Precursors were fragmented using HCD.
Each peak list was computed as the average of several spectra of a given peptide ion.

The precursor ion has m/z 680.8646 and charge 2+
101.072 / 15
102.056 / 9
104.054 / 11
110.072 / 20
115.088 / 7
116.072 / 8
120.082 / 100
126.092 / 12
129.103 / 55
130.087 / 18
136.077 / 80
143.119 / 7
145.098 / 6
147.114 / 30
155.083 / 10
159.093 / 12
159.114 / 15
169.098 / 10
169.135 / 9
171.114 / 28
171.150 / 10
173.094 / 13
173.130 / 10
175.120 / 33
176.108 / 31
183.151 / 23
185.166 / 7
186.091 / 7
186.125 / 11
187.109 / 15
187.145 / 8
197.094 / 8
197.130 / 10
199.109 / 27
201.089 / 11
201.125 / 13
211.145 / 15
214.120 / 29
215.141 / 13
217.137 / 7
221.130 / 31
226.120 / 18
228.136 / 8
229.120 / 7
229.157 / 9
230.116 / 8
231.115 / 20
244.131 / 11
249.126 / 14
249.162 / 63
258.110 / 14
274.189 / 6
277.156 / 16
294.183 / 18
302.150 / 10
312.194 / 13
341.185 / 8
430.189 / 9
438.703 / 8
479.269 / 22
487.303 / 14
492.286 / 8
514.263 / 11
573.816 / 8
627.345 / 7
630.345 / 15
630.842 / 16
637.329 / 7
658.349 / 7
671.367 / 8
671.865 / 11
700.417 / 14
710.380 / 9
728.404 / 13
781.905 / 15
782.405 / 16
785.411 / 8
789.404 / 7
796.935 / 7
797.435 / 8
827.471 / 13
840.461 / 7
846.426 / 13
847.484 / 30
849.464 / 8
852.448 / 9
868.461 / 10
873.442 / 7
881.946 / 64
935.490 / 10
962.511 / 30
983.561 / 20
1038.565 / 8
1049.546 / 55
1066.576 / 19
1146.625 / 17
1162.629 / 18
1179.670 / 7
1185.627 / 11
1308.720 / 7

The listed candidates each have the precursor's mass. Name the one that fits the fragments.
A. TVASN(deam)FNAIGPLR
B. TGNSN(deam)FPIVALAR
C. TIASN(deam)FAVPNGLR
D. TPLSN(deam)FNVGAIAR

D. The matched b and y ions number 3 for A, 2 for B, 5 for C and 10 for D.

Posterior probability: 99%
Peak assignments:
* 175.120 = y1
* 487.303 = y5
* 700.417 = y7
* 847.484 = y8
* 962.511 = y9
* 1049.546 = y10
* 1162.629 = y11
* 630.345 = y12^2
* 199.109 = b2
* 312.194 = b3
* 294.183 = b3-H2O
* 171.114 = a2
* 671.865 = precursor-H2O^2
* 228.136 = int VGA
* 120.082 = imm(F)
* 630.842 = y12^2 iso1